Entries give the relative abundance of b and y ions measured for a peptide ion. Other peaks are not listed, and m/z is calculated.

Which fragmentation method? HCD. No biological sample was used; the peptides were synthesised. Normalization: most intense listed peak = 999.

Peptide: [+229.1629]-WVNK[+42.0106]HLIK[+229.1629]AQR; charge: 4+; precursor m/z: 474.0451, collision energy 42
175.119 599 y1
303.178 70 y2
365.571 80 y7^3+
366.240 220 y4^2+
374.215 140 y3
416.250 999 b1
422.782 619 y5^2+
468.766 70 b5^2+
479.324 819 y6^2+
515.318 509 b2
547.853 340 y7^2+
629.361 559 b3
632.906 30 y8^2+
689.928 30 y9^2+
731.473 40 y4
799.466 210 b4
844.557 80 y5
957.641 40 y6

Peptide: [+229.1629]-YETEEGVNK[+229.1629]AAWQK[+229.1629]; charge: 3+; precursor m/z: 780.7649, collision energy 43
376.276 999 y1
393.234 769 b1
504.334 599 y2
522.276 799 b2
623.324 340 b3
652.398 70 y7^2+
690.414 509 y3
730.443 80 y9^2+
752.366 440 b4
754.904 260 b9^2+
761.451 380 y4
790.422 200 b10^2+
825.941 140 b11^2+
832.488 310 y5
881.409 310 b5
910.009 40 y12^2+
918.980 50 b12^2+
938.430 460 b6
983.010 40 b13^2+
1037.499 150 b7
1151.542 170 b8

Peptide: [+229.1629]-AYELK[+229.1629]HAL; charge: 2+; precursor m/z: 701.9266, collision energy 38
203.139 10 y2
301.207 460 b1
340.198 250 y3
464.271 210 b2
532.331 649 b5^2+
551.827 30 y7^2+
593.313 559 b3
600.861 999 b6^2+
636.379 739 b7^2+
697.456 300 y4
706.397 290 b4
810.540 160 y5
939.582 80 y6
1063.655 50 b5
1102.646 170 y7

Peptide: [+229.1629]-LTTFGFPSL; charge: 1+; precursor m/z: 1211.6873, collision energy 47
132.102 30 y1
219.134 90 y2
316.187 60 y3
343.254 999 b1
444.302 619 b2
545.350 320 b3
692.418 70 b4
749.440 40 b5